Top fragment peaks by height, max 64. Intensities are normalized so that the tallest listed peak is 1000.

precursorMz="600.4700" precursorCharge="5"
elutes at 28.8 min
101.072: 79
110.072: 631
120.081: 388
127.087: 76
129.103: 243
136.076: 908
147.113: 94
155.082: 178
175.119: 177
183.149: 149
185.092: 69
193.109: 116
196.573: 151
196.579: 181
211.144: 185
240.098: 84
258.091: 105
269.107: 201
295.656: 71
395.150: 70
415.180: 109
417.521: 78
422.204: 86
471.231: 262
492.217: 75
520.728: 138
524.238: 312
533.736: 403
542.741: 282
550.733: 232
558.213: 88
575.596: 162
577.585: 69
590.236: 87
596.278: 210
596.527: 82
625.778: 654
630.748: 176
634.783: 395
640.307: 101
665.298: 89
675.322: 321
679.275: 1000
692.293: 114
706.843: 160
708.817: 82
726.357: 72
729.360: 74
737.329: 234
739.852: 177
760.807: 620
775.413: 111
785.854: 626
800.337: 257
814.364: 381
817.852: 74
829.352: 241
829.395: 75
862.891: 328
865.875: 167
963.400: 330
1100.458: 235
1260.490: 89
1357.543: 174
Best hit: HMASQHHPGTP[Oxidation]APLYPC[Carbamidomethyl]HYC[Carbamidomethyl]SYQSR
Match probability: 90%
Modifications: oxidation on P11, carbamidomethylation on C17 and carbamidomethylation on C20
Chemical formula: C129H184N40O38S3
Precursor error: +9.3 ppm
Intensity explained: 62%
Organism: Homo sapiens
Neutral mass: 2997.314 Da
Order not fixed by the main ion series: H1-M2, A3-H6, P8-G9, P11-A12, P13-L14, S21-S24
Fragment annotation:
- immonium Q, 101.072
- immonium H, 110.072
- int(PG-CO), 127.087
- immonium Y, 136.076
- int(PG), 155.082
- y1, 175.119
- int(PL-CO), 183.149
- int(P[Oxidation]A), 185.092
- int(PL), 211.144
- int(PC[Carbamidomethyl]), 258.091
- b2, 269.107
- int(PC[Carbamidomethyl]H), 395.150
- b7(2+), 415.180
- b9(2+), 492.217
- b10-H2O(2+), 533.736
- b10(2+), 542.741
- y8(2+), 550.733
- int(YPC[Carbamidomethyl]H), 558.213
- y13(3+), 577.585
- b12-H2O(2+), 625.778
- y9(2+), 630.748
- b12(2+), 634.783
- y5, 640.307
- y10(2+), 679.275
- b6, 692.293
- b14(2+), 739.852
- y11(2+), 760.807
- y6, 800.337
- b7, 829.352
- y13(2+), 865.875
- y7, 963.400
- y8, 1100.458
- y9, 1260.490
- y10, 1357.543

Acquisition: Origin (species): Homo sapiens. Sample details: strain: HEK293; material: cells; fraction: 04. The peptides result from digestion with trypsin. The fragmentation method was HCD.